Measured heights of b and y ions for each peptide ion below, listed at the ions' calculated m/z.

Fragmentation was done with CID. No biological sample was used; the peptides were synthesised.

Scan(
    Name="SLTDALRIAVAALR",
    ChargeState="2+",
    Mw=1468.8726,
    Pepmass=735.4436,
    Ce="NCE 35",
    peaks=[(288.203, 3, "y2"), (302.171, 1, "b3"), (357.237, 1, "y7++"), (359.240, 3, "y3"), (417.198, 2, "b4"), (430.277, 7, "y4"), (435.288, 2, "y8++"), (471.274, 2, "b9++"), (488.235, 4, "b5"), (491.830, 3, "y9++"), (520.809, 2, "b10++"), (527.348, 100, "y10++"), (529.346, 8, "y5"), (556.327, 3, "b11++"), (584.862, 6, "y11++"), (591.846, 7, "b12++"), (600.383, 44, "y6"), (635.385, 5, "y12++"), (648.388, 1, "b13++"), (713.467, 39, "y7"), (757.420, 7, "b7"), (869.568, 3, "y8"), (870.504, 3, "b8"), (941.541, 6, "b9"), (982.652, 3, "y9"), (1040.610, 10, "b10"), (1053.689, 1, "y10"), (1111.647, 9, "b11"), (1168.716, 1, "y11"), (1182.684, 13, "b12"), (1269.764, 1, "y12"), (1295.768, 22, "b13")]
)

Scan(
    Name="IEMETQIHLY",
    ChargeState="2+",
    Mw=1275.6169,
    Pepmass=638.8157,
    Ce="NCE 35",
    peaks=[(182.081, 1, "y1"), (243.134, 38, "b2"), (295.165, 7, "y2"), (337.187, 1, "y5++"), (374.174, 6, "b3"), (387.711, 1, "y6++"), (432.224, 29, "y3"), (452.232, 1, "y7++"), (491.737, 8, "b8++"), (503.217, 12, "b4"), (517.752, 27, "y8++"), (545.308, 26, "y4"), (548.279, 40, "b9++"), (582.274, 5, "y9++"), (604.265, 6, "b5"), (673.367, 15, "y5"), (732.323, 13, "b6"), (774.414, 38, "y6"), (845.407, 14, "b7"), (903.457, 27, "y7"), (982.466, 10, "b8"), (1034.498, 100, "y8"), (1095.550, 7, "b9"), (1163.540, 5, "y9")]
)

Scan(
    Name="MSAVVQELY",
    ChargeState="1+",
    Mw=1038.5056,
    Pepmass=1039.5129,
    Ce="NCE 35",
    peaks=[(290.117, 1, "b3"), (295.165, 1, "y2"), (389.185, 4, "b4"), (424.208, 1, "y3"), (488.254, 7, "b5"), (552.266, 14, "y4"), (616.312, 10, "b6"), (651.335, 8, "y5"), (745.355, 35, "b7"), (750.403, 2, "y6"), (821.440, 2, "y7"), (858.439, 100, "b8"), (908.472, 1, "y8")]
)

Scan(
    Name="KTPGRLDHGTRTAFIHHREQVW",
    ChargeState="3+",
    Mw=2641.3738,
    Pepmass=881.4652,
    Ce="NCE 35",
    peaks=[(304.166, 1, "y2"), (327.203, 1, "b3"), (327.208, 1, "b6++"), (359.188, 1, "y5++"), (384.224, 1, "b4"), (432.224, 1, "y3"), (453.251, 1, "b8++"), (496.246, 1, "y7++"), (532.286, 1, "b10++"), (540.325, 1, "b5"), (552.789, 1, "y8++"), (561.267, 1, "y4"), (610.336, 1, "b11++"), (626.323, 1, "y9++"), (653.409, 1, "b6"), (660.860, 1, "b12++"), (661.841, 1, "y10++"), (696.379, 1, "b13++"), (717.368, 2, "y5"), (768.436, 42, "b7"), (790.416, 1, "y12++"), (826.455, 3, "b15++"), (840.940, 2, "y13++"), (894.984, 2, "b16++"), (905.495, 1, "b8"), (937.980, 100, "y15++"), (962.517, 1, "b9"), (963.514, 2, "b17++"), (991.486, 2, "y7"), (995.493, 1, "y16++"), (1041.564, 1, "b18++"), (1052.035, 2, "y17++"), (1063.564, 1, "b10"), (1104.570, 1, "y8"), (1106.086, 1, "b19++"), (1158.596, 1, "y19++"), (1170.115, 1, "b20++"), (1207.123, 5, "y20++"), (1219.649, 1, "b21++"), (1219.665, 1, "b11"), (1251.638, 1, "y9"), (1257.647, 1, "y21++"), (1322.675, 1, "y10"), (1423.723, 1, "y11"), (1579.824, 1, "y12"), (1874.952, 1, "y15")]
)

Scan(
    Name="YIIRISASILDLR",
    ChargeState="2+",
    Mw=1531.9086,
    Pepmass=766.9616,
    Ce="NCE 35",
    peaks=[(277.155, 4, "b2"), (288.203, 40, "y2"), (358.719, 1, "y6++"), (390.239, 1, "b3"), (394.237, 2, "y7++"), (403.230, 1, "y3"), (409.250, 7, "b7++"), (494.295, 1, "y9++"), (509.308, 1, "b9++"), (516.314, 1, "y4"), (546.340, 3, "b4"), (572.346, 3, "y10++"), (623.364, 11, "b11++"), (629.398, 5, "y5"), (659.424, 2, "b5"), (716.430, 4, "y6"), (746.456, 3, "b6"), (787.467, 2, "y7"), (817.493, 3, "b7"), (874.499, 6, "y8"), (904.525, 2, "b8"), (987.583, 6, "y9"), (1017.609, 4, "b9"), (1130.693, 2, "b10"), (1143.684, 1, "y10"), (1245.720, 100, "b11"), (1256.769, 1, "y11"), (1358.804, 5, "b12"), (1369.853, 1, "y12")]
)

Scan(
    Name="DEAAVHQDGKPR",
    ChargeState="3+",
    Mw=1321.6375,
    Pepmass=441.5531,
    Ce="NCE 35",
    peaks=[(175.119, 1, "y1"), (229.148, 9, "y4++"), (245.077, 17, "b2"), (272.172, 5, "y2"), (286.661, 1, "y5++"), (312.143, 1, "b6++"), (316.114, 5, "b3"), (350.690, 2, "y6++"), (376.172, 1, "b7++"), (387.151, 3, "b4"), (400.267, 1, "y3"), (419.220, 16, "y7++"), (433.686, 1, "b8++"), (457.288, 2, "y4"), (462.196, 1, "b9++"), (468.754, 23, "y8++"), (486.219, 1, "b5"), (504.273, 34, "y9++"), (526.244, 1, "b10++"), (539.791, 100, "y10++"), (572.315, 1, "y5"), (574.770, 1, "b11++"), (604.313, 2, "y11++"), (623.278, 1, "b6"), (700.374, 1, "y6"), (751.337, 1, "b7"), (837.433, 1, "y7"), (866.364, 3, "b8"), (923.385, 1, "b9")]
)

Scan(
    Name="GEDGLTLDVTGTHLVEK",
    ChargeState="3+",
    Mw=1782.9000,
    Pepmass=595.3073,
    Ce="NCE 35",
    peaks=[(187.071, 6, "b2"), (188.116, 1, "y3++"), (244.658, 1, "y4++"), (276.155, 1, "y2"), (302.098, 3, "b3"), (313.187, 1, "y5++"), (359.120, 1, "b4"), (375.224, 1, "y3"), (392.222, 1, "y7++"), (442.745, 1, "y8++"), (472.204, 6, "b5"), (488.308, 1, "y4"), (492.280, 3, "y9++"), (549.793, 4, "y10++"), (573.251, 2, "b6"), (606.335, 6, "y11++"), (625.367, 1, "y5"), (648.807, 1, "b13++"), (656.859, 37, "y12++"), (686.336, 1, "b7"), (713.401, 7, "y13++"), (726.414, 1, "y6"), (741.912, 22, "y14++"), (783.436, 1, "y7"), (799.425, 100, "y15++"), (801.362, 2, "b8"), (819.404, 1, "b16++"), (863.947, 1, "y16++"), (884.484, 1, "y8"), (900.431, 1, "b9"), (983.552, 1, "y9"), (1001.479, 1, "b10"), (1058.500, 1, "b11"), (1098.579, 1, "y10"), (1159.548, 1, "b12")]
)